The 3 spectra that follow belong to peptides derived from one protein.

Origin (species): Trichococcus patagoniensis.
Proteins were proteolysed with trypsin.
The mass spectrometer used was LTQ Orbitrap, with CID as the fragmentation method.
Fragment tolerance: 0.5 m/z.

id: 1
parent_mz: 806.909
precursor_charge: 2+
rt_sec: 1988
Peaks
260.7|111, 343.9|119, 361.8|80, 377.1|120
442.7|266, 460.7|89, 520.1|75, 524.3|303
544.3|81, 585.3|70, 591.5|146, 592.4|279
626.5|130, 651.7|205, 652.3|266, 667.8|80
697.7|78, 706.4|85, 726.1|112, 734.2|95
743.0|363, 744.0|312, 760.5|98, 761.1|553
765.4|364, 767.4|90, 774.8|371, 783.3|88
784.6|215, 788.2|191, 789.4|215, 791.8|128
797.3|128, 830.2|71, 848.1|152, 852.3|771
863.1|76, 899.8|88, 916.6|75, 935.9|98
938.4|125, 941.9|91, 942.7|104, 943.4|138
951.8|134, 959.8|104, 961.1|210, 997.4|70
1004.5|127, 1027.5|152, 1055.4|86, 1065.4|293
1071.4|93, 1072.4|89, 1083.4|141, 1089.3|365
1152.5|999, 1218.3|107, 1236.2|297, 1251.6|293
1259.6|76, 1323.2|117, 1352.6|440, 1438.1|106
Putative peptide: M(+15.99)ITVSNVSLQFSDR
Confidence: secure
Lower-ranked matches: none
Labelled peaks: 343.9 (b_3-H2O+); 361.8 (b_3+); 377.1 (y_3+); 520.1 (a_5+); 524.3 (y_4+); 626.5 (y_11++); 652.3 (y_5+); 667.8 (y_12-H2O++); 761.1 (b_7+); 765.4 (y_6+); 830.2 (b_8-H2O+); 852.3 (y_7+); 943.4 (b_9-H2O+); 1065.4 (y_9+); 1071.4 (b_10-H2O+); 1089.3 (b_10+); 1152.5 (y_10+); 1251.6 (y_11+); 1352.6 (y_12+)

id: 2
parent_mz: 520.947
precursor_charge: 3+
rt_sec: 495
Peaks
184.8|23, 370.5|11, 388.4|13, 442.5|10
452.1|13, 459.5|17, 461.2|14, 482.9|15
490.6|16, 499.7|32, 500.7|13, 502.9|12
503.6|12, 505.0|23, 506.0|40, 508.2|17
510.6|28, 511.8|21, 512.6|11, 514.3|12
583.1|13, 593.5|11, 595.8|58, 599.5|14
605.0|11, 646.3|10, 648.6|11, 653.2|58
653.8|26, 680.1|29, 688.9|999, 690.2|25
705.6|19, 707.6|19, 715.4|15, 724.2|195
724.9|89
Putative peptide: LAADSNSKKEEQIK
Confidence: secure
Lower-ranked matches: none
Labelled peaks: 595.8 (y_10++); 653.2 (y_11++); 680.1 (y_12-H2O++); 688.9 (y_12++); 724.2 (y_13++)

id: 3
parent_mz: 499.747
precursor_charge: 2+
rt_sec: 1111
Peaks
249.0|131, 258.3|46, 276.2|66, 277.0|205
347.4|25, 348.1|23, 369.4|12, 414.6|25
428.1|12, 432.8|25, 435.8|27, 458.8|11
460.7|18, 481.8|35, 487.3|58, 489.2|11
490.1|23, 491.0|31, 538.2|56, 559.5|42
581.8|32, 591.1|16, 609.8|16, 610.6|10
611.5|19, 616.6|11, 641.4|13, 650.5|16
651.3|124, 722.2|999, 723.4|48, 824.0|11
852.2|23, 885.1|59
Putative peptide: LYAIM(+15.99)DEK
Confidence: secure
Lower-ranked matches: none
Labelled peaks: 249.0 (a_2+); 276.2 (y_2+); 277.0 (b_2+); 348.1 (b_3+); 538.2 (y_4+); 651.3 (y_5+); 722.2 (y_6+); 852.2 (b_7+); 885.1 (y_7+)

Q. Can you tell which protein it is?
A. ATPase subunit of ABC transporter with duplicated ATPase domains (C8U37_1239, A0A2T5IBQ4).

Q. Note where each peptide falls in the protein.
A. MITVSNVSLQFSDR (1-14), LYAIMDEK (92-99), LAADSNSKKEEQIK (250-263).

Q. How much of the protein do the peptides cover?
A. 36 of 544 residues; coverage 7%.